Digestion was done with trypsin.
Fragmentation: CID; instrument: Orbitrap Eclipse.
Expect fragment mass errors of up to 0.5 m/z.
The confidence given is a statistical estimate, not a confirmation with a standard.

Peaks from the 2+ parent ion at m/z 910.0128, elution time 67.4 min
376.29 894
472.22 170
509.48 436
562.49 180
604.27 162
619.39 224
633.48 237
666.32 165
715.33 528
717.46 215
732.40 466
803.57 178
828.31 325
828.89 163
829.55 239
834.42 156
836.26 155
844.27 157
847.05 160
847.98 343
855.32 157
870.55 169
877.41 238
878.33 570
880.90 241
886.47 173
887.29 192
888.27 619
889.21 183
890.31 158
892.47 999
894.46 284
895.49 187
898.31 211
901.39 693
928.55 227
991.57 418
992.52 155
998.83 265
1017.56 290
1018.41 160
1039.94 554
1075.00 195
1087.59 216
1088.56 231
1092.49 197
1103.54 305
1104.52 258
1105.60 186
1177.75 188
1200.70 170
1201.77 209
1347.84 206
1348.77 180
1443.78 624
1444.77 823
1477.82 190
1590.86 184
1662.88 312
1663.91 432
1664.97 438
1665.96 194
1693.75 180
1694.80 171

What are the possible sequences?
1) [+229.1629]-LENELSTALQDK[+229.1629] (0.99)

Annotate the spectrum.
- 376.29: y1
- 472.22: b2
- 619.39: y3
- 715.33: b4
- 732.40: y4
- 803.57: y5
- 828.31: b5
- 886.47: y6-H2O
- 898.31: b6-NH3
- 901.39: p-H2O^2
- 991.57: y7
- 992.52: y7 M+1
- 1087.59: b8
- 1200.70: b9
- 1347.84: y10
- 1348.77: y10 M+1
- 1443.78: b11